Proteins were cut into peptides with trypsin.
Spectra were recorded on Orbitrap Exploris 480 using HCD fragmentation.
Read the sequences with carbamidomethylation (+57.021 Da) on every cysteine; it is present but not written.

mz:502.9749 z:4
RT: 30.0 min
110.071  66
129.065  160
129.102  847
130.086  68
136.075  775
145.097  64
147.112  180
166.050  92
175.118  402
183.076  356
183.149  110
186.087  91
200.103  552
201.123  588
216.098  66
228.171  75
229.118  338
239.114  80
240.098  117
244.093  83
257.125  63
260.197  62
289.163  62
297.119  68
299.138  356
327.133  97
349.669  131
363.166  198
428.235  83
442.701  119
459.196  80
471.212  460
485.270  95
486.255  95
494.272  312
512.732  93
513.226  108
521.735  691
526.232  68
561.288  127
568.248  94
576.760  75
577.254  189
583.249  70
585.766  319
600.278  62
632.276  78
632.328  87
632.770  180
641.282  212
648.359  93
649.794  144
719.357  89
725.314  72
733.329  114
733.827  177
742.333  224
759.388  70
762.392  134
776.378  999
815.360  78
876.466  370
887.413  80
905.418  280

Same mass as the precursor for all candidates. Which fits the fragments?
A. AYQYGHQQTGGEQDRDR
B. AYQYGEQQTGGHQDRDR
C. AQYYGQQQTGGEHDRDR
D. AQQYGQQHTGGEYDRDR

The answer is AQYYGQQQTGGEHDRDR, option C. Counting the matched b and y ions gives 5 for A, 5 for B, 12 for C and 4 for D.

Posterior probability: 99%
Fragment ions: 175.12 = y1+ | 349.67 = y5++ | 442.70 = y7++ | 471.21 = y8++ | 521.74 = y9++ | 585.77 = y10++ | 649.79 = y11++ | 742.33 = y13++ | 200.10 = b2+ | 363.17 = b3+ | 526.23 = b4+ | 583.25 = b5+ | 428.24 = y3-H2O+ | 512.73 = y9-H2O++ | 513.23 = y9-NH3++ | 576.76 = y10-H2O++ | 577.25 = y10-NH3++ | 641.28 = y11-NH3++ | 733.33 = y13-H2O++ | 733.83 = y13-NH3++ | 815.36 = y14-NH3++ | 183.08 = b2-NH3+ | 186.09 = int GQ | 216.10 = int TGG | 244.09 = int GGE | 257.13 = int QQ | 299.14 = int YY-CO | 327.13 = int YY | 110.07 = immonium H | 136.08 = immonium Y